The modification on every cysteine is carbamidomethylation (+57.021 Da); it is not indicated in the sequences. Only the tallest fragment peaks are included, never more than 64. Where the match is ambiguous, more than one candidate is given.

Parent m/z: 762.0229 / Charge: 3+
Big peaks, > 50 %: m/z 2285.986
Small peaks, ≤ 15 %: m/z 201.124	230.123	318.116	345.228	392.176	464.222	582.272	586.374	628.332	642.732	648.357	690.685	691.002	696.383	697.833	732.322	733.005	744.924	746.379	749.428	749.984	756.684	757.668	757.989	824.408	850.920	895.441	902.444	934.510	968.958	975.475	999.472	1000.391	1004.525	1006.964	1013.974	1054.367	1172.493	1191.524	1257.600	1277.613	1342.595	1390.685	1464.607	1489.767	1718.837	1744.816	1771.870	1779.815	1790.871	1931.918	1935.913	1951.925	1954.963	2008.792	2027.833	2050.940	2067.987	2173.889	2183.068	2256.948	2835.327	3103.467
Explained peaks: 345.228 (y3) | 586.374 (y5) | 697.833 (y11++) | 749.428 (y6) | 934.510 (y8) | 1172.493 (b9-H2O) | 1257.600 (y10) | 1464.607 (b11) | 2050.940 (y16-NH3) | 2067.987 (y16)
Proposed peptide: SEHEFLFHYCNAYLQAVR (prob. 90%)
Mods: only the fixed ones
Elemental formula: C104H146N28O29S
Explained intensity: 11%
Cleavages seen: 8 of 17
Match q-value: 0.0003
Observed mass: 2283.047 Da

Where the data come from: Derived from Mus musculus. The sample: material: sperm from caudal epididymis; time: 8 weeks old; multiplexed genotypes: Tmem232 knockout and wild type. Enzymatic digestion was performed using trypsin. Acquisition was done on timsTOF Pro. These are deconvoluted peaks, so an ion of higher charge, the precursor included, can appear at its 1+ m/z.